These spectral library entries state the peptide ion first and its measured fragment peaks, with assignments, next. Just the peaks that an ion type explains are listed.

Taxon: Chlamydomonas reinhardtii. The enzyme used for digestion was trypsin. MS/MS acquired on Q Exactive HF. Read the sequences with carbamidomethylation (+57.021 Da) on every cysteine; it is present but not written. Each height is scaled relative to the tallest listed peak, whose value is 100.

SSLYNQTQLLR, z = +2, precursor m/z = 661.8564
136.0756=5 (imm(Y))
175.1189=8 (y1)
243.1089=1 (NQ internal)
270.1448=10 (b3-H2O)
278.1140=1 (YN internal)
401.2881=2 (y3)
529.3451=5 (y4)
630.3912=23 (y5)
741.4226=3 (y6-NH3)
758.4513=28 (y6)
872.4926=100 (y7)
1018.5306=11 (y8-NH3)
1035.5540=99 (y8)
Reliability: almost certain

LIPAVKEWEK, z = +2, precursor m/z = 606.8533
129.1024=9 (y1-H2O)
130.0865=4 (y1-NH3)
147.1127=6 (y1)
199.1803=15 (a2)
258.1467=3 (y2-H2O)
268.1646=5 (PAV internal)
445.2378=4 (y7(2+))
462.2361=5 (y3)
525.3029=11 (PAVKE internal)
591.2769=19 (y4)
711.3782=23 (PAVKEW internal)
719.3727=32 (y5)
818.4368=60 (y6)
889.4725=67 (y7)
986.5300=100 (y8)
Reliability: almost certain